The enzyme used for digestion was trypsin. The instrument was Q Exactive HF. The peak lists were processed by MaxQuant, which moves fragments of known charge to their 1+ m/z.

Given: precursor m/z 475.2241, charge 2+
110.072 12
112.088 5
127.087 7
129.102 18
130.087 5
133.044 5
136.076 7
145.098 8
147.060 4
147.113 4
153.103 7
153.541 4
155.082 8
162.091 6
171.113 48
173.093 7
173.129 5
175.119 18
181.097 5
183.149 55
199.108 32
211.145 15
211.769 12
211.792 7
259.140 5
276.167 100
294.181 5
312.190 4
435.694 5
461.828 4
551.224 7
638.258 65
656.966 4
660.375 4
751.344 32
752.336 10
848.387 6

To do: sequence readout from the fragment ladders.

The precursor at m/z 475.2241, charge 2+, has a neutral mass of 948.434 Da.

y ions: C-terminus first, starting mass water plus a proton (19.018):
y1 175.119: +156.101 = R
y2 276.167: +101.048 = T
y4 551.224: +275.057 = a gap (could be C(+57.02) + D, in either order)
y5 638.258: +87.034 = S
y6 751.344: +113.086 = L/I
y7 848.387: +97.043 = P
Subtracting the last y ion from MH+: 101.05 = T

The b ions, taken from the N-terminus, build up from a proton (1.007):
b2 199.108: +198.101 = a gap (could be P + T, in either order)
b3 312.190: +113.082 = L/I

So far the sequence reads TPLS<gap 275.057>TR, with masses in place of the unread parts. Mass does not tell L from I, so L stands for either.

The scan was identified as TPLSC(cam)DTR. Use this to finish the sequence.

275.057 = C(cam)D (calculated 275.058)
Calculated mass 948.433 Da; observed 948.434 Da.

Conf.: 99%
Identified fragments: 276.167 [y2], 638.258 [y5], 183.149 [int. PL-CO], 171.113 [a2], 751.344 [y6], 199.108 [b2], 175.119 [y1], 211.145 [int. PL], 551.224 [y4], 848.387 [y7], 259.140 [y2-NH3], 181.097 [b2-H2O], 133.044 [imm(C(cam))], 294.181 [b3-H2O], 112.088 [imm(R-NH3)], 312.190 [b3]